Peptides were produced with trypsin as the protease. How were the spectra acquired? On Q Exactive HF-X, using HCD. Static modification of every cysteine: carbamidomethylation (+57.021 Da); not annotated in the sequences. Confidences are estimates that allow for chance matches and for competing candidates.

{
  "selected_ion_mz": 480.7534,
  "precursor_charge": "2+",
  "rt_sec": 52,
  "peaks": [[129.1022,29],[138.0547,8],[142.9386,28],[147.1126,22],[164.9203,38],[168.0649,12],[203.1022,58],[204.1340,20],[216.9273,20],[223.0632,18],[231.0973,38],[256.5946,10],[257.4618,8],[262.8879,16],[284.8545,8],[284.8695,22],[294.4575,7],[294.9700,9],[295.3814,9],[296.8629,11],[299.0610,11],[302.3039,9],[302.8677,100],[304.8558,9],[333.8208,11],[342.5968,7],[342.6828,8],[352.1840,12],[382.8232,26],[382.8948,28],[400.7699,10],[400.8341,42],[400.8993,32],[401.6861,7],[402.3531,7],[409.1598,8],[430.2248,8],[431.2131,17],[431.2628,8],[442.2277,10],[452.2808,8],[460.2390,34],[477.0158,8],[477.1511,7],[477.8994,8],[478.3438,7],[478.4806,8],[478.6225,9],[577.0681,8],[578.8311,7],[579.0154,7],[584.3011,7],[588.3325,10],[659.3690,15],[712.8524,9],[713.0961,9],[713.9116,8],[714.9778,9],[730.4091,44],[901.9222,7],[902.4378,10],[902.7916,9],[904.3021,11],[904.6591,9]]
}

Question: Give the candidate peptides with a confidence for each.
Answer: TEAAKPSEK (0.99)

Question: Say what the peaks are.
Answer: [(129.10, "y1-H2O+"), (147.11, "y1+"), (203.10, "a2+"), (231.10, "b2+"), (430.22, "y8++"), (442.23, "y4-H2O+"), (460.24, "y4+"), (588.33, "y5+"), (659.37, "y6+"), (730.41, "y7+")]